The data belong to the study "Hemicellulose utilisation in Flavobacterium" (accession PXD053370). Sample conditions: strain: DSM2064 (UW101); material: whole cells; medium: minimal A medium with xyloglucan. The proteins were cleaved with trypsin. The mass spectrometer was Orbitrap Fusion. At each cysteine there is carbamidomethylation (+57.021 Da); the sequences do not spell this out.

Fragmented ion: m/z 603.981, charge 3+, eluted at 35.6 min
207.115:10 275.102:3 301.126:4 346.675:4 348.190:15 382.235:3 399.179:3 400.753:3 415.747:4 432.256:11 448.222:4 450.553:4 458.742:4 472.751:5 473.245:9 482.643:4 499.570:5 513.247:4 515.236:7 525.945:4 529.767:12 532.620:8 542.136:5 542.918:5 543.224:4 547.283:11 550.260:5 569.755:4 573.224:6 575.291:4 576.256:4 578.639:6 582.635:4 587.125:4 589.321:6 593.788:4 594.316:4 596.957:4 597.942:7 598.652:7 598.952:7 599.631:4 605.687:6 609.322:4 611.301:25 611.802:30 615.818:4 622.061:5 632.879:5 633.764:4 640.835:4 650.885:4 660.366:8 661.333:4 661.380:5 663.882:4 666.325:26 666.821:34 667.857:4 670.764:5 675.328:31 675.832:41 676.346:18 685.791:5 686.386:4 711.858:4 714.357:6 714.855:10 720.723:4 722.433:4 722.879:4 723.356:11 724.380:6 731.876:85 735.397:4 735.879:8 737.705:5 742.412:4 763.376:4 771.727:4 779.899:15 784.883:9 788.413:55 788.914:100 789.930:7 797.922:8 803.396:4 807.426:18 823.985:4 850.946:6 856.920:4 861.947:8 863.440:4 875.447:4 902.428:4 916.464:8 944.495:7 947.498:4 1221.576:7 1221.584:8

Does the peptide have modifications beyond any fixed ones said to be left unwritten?
None to report.

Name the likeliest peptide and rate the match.
1. SFLLQYNHFLDEKR: near certain

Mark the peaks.
207.115 [a2] | 348.190 [b3] | 432.256 [y3] | 472.751 [y7++] | 513.247 [internal-HFLD] | 525.945 [y12+++] | 529.767 [y8++] | 547.283 [y4] | 589.321 [b5] | 611.301 [y9++] | 611.802 [y9++ 13C] | 660.366 [y5] | 666.325 [y10-H2O++] | 666.821 [y10-NH3++] | 675.328 [y10++] | 675.832 [y10++ 13C] | 722.879 [y11-H2O++] | 723.356 [y11-NH3++] | 731.876 [y11++] | 779.899 [y12-NH3++] | 788.413 [y12++] | 788.914 [y12++ 13C] | 807.426 [y6] | 861.947 [y13++] | 944.495 [y7] | 1221.584 [y9]